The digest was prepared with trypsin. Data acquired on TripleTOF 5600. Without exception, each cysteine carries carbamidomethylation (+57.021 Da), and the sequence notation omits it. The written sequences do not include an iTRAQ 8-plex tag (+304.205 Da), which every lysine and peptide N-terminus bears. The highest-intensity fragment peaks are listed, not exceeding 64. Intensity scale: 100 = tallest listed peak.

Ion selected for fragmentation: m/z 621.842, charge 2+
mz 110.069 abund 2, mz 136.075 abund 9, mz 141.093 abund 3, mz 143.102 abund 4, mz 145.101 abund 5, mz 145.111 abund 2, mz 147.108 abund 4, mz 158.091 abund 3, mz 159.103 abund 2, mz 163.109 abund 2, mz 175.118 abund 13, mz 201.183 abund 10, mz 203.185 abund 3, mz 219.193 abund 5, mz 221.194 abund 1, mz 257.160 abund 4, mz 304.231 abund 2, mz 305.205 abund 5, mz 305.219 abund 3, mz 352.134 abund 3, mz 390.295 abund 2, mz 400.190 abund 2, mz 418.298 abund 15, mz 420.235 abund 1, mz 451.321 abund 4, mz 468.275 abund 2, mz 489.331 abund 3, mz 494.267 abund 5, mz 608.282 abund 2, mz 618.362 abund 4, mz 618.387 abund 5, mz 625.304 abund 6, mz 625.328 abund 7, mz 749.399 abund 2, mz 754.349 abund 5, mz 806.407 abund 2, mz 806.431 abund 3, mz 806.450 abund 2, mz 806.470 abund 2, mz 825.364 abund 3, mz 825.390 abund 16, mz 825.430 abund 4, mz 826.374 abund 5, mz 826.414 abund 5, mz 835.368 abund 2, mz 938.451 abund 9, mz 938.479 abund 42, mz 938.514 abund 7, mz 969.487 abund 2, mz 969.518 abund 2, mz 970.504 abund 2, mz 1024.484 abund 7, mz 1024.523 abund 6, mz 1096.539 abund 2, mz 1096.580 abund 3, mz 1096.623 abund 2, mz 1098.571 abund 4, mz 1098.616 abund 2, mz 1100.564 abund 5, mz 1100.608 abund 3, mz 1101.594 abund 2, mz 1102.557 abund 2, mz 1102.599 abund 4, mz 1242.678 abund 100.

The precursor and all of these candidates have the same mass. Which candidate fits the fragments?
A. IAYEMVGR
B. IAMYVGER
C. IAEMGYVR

C: IAEMGYVR.

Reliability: 0.99
Assignments: immonium Y (136.08); y1-NH3 (158.09); y1 (175.12); y2-NH3 (257.16); a1 (390.30); b1 (418.30); b2 (489.33); y4 (494.27); y5-NH3 (608.28); b3 (618.39); y5 (625.30); b4 (749.40); y6 (754.35); b5 (806.43); y7 (825.39); b6 (969.49); parent (1242.68)